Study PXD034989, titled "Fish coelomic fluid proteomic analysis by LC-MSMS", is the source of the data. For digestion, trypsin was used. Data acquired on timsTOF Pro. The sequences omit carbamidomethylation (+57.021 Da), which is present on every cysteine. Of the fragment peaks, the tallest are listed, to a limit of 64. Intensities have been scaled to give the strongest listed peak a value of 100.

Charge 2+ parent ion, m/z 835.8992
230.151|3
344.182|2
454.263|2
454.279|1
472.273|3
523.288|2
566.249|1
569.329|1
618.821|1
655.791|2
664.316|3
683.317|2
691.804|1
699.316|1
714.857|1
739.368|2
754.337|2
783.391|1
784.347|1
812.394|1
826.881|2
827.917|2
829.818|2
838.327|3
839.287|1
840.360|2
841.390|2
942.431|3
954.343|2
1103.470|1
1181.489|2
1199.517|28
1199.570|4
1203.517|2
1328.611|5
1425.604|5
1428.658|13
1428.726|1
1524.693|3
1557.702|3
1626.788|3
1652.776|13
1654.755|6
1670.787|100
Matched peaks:
344.182 → b3+
454.263 → b4-H2O+
472.273 → b4+
523.288 → y4+
566.249 → b10-NH3++
569.329 → b5+
655.791 → y11-NH3++
664.316 → y11++
683.317 → y5+
754.337 → b13-NH3++
812.394 → b7-H2O+
826.881 → prec-H2O++
841.390 → y7+
942.431 → y8+
1181.489 → y10-H2O+
1199.517 → y10+
1425.604 → b12+
1428.658 → y12+
1524.693 → b13+
1557.702 → y13+
1670.787 → prec+
Proposed peptides:
1. LETKPCTGTCYNVK - 0.99
Chemical formula: C70H115N19O24S2 | Calculated monoisotopic mass: 1669.7804 Da | Precursor mass error: +2.1 ppm | Cleavages seen: 11 of 13 | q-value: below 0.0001 | Protein match: Properdin (LOC116055155, A0A8C9YNH6) | Location: 106-119 | Neutral mass: 1669.784 Da | Stretches of unproven order: G8-T9, Y11-N12